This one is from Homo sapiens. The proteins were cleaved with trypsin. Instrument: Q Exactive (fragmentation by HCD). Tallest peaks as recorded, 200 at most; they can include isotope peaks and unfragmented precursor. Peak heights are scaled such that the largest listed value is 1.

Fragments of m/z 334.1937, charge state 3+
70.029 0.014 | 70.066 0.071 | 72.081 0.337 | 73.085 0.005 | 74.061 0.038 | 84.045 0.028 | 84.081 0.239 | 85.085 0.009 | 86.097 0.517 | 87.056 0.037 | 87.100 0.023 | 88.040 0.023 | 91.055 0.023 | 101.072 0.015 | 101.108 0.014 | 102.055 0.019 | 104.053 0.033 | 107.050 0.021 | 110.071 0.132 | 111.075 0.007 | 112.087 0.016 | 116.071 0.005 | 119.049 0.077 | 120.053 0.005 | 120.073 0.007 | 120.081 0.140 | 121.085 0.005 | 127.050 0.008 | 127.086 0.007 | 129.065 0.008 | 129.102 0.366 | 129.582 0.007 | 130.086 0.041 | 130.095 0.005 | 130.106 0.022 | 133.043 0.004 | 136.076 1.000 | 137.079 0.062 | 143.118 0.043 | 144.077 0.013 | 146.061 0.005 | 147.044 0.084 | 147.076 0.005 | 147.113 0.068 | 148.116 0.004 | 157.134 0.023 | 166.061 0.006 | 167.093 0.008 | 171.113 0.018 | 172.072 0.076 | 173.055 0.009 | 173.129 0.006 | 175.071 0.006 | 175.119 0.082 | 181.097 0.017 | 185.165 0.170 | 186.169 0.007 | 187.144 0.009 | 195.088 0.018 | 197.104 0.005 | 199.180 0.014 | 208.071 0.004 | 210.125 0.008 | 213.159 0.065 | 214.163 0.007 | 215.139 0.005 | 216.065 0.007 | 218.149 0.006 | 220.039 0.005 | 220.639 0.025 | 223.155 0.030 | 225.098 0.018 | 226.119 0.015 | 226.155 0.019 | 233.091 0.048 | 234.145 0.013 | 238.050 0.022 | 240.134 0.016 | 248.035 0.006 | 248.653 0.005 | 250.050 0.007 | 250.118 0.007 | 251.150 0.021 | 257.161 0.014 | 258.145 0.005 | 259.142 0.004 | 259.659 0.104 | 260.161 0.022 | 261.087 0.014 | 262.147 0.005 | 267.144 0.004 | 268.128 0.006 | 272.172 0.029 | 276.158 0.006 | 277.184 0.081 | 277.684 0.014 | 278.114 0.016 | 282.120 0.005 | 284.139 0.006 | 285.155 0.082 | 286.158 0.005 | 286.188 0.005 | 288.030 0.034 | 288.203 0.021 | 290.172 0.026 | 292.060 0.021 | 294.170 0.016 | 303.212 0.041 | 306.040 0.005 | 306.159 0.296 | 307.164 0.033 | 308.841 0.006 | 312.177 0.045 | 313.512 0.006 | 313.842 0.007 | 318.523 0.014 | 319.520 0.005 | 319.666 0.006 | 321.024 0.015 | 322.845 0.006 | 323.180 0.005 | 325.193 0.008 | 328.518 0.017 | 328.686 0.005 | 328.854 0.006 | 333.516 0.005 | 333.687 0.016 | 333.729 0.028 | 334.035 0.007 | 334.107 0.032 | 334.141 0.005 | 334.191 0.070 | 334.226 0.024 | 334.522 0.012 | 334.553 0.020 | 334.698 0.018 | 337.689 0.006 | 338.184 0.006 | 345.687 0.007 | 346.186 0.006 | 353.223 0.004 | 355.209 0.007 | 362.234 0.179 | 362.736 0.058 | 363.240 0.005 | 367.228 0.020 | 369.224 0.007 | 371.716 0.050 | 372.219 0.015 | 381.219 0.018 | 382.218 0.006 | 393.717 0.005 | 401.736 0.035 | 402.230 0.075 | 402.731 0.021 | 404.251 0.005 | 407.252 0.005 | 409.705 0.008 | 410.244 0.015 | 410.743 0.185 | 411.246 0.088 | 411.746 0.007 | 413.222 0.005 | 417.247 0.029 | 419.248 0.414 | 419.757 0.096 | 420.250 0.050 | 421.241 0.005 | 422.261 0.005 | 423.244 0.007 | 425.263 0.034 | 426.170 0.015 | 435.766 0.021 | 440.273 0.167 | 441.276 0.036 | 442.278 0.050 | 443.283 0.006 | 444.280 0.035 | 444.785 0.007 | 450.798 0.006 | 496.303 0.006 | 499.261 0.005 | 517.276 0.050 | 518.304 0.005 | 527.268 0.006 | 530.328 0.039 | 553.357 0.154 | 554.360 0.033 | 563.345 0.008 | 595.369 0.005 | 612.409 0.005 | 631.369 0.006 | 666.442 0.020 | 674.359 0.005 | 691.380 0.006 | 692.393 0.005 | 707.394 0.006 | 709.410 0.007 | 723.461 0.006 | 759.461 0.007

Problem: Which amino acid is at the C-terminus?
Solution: Lysine, symbol K.

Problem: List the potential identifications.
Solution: {"YNGLIHRK": 0.99}

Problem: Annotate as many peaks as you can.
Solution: 147.113 [y1], 74.061 [y1²⁺], 303.212 [y2], 440.273 [y3], 220.639 [y3²⁺], 553.357 [y4], 277.184 [y4²⁺], 666.442 [y5], 723.461 [y6], 362.234 [y6²⁺], 278.114 [b2], 129.102 [y1-H2O], 130.086 [y1-NH3], 286.188 [y2-NH3], 422.261 [y3-H2O], 423.244 [y3-NH3], 410.743 [y7-NH3²⁺], 261.087 [b2-NH3], 250.118 [a2], 328.518 [precursor-NH3³⁺], 143.118 [int. GL-CO], 144.077 [int. NG-CO], 171.113 [int. GL], 172.072 [int. NG], 223.155 [int. IH-CO], 251.150 [int. IH], 285.155 [int. NGL], 294.170 [int. HR], 407.252 [int. IHR], 84.081 [immonium K-NH3], 86.097 [immonium L/I], 87.056 [immonium N], 101.108 [immonium K], 110.071 [immonium H], 112.087 [immonium R-NH3], 136.076 [immonium Y], 85.085 [immonium K-NH3 isotope], 87.100 [immonium L/I isotope], 111.075 [immonium H isotope], 137.079 [immonium Y isotope], 148.116 [y1 isotope], 277.684 [y4²⁺ isotope], 286.158 [int. NGL isotope], 328.854 [precursor-NH3³⁺ isotope], 362.736 [y6²⁺ isotope], 363.240 [y6²⁺ 2nd isotope], 411.246 [y7-NH3²⁺ isotope], 411.746 [y7-NH3²⁺ 2nd isotope], 441.276 [y3 isotope], 554.360 [y4 isotope]

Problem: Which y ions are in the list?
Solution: y1, y2, y3, y4, y5 and y6.

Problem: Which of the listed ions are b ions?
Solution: b2.

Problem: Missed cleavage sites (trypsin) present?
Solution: Missed cleavages: 1; C-terminal to R7.